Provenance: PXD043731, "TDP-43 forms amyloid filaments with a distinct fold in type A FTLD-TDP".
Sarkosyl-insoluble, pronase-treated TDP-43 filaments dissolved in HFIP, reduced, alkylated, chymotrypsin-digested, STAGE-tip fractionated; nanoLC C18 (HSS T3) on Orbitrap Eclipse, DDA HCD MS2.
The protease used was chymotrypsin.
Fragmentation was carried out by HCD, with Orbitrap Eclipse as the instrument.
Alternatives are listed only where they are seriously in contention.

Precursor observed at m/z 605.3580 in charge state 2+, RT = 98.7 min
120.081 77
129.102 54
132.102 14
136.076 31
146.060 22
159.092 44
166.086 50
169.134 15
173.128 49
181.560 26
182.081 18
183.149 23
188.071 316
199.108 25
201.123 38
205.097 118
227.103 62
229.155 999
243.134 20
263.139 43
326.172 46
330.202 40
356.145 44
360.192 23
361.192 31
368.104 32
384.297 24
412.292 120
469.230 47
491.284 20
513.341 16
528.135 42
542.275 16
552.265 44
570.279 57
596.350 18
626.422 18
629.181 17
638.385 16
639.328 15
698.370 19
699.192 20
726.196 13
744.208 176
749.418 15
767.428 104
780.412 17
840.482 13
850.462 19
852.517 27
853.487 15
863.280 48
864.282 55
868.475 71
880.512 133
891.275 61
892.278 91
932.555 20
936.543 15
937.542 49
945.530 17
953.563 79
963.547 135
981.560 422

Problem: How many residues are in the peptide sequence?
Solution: 11 residues.

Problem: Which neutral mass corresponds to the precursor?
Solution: (m/z − 1.00728) × 2 = 1208.701 Da.

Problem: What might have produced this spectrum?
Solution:
1) KGLLPEELTPL (99%)

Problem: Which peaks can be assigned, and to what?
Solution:
229.16 y2
981.56 b9
963.55 b9-H2O
880.51 b8
412.29 b4
767.43 b7
953.56 a9
227.10 int(PE)
570.28 int(PEELT)
469.23 int(LPEE)
356.15 int(PEE)
330.20 y3
852.52 a8
199.11 int(TP)
384.30 a4
491.28 b9²⁺
243.13 int(EL)
596.35 parent-H2O²⁺
780.41 y7-H2O
638.39 b6
749.42 b7-H2O
132.10 y1

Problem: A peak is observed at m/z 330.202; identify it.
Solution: The signal at m/z 330.202 corresponds to y3, namely the last 3 residues (TPL), charge 1+.